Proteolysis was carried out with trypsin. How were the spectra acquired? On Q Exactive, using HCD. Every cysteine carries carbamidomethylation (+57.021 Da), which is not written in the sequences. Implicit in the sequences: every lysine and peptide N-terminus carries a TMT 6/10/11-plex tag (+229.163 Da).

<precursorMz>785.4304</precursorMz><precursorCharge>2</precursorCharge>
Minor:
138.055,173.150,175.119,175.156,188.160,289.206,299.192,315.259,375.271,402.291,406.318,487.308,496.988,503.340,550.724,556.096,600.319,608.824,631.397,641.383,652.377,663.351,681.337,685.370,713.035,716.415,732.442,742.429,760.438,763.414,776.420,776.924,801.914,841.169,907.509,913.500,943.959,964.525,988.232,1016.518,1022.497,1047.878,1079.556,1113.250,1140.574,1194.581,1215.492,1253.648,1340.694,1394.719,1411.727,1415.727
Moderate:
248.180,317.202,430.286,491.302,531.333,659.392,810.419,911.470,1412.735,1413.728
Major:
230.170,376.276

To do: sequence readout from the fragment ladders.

Taking the precursor at m/z 785.4304 with its charge of 2+, we get a neutral mass of 1568.846 Da.

y series read C-terminus first; origin at water plus a proton (19.018):
y1 376.276: +357.258 = K(+229.16)
y2 491.302: +115.026 = D
y4 663.351: +172.049 = a gap, perhaps D + G
y5 810.419: +147.068 = F
y6 911.470: +101.051 = T
y8 1140.574: +229.104 = a gap, perhaps Q + T
y9 1253.648: +113.074 = L/I
Remainder from the last y ion to MH+: 316.21 = S with the terminal +229.16

b series, read from the N-terminus, beginning at a proton (1.007):
b1 317.202: +316.195 = S with the terminal +229.16
b2 430.286: +113.084 = L/I
b3 531.333: +101.047 = T
b4 659.392: +128.059 = Q
b5 760.438: +101.046 = T
b6 907.509: +147.071 = F
b7 964.525: +57.016 = G
b8 1079.556: +115.031 = D
b9 1194.581: +115.025 = D
Difference between MH+ less water and the last b ion: 357.26 = K(+229.16)

The match is the peptide SLTQTFGDDK. Its calculated mass is 1568.845 Da. Caveat: nothing in these steps tells L from I.

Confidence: 99%
Explained peaks: y1 at 376.28 | y2 at 491.30 | y4 at 663.35 | y5 at 810.42 | y6 at 911.47 | y8 at 1140.57 | y9 at 1253.65 | b1 at 317.20 | b2 at 430.29 | b3 at 531.33 | b4 at 659.39 | b5 at 760.44 | b6 at 907.51 | b7 at 964.53 | b8 at 1079.56 | b9 at 1194.58 | y7-NH3 at 1022.50 | b4-H2O at 641.38 | b5-H2O at 742.43 | a1 at 289.21 | a2 at 402.29 | a3 at 503.34 | a4 at 631.40 | a5 at 732.44 | prec-H2O++ at 776.42 | whole tag at 230.17 | prec-H2O++ 13C at 776.92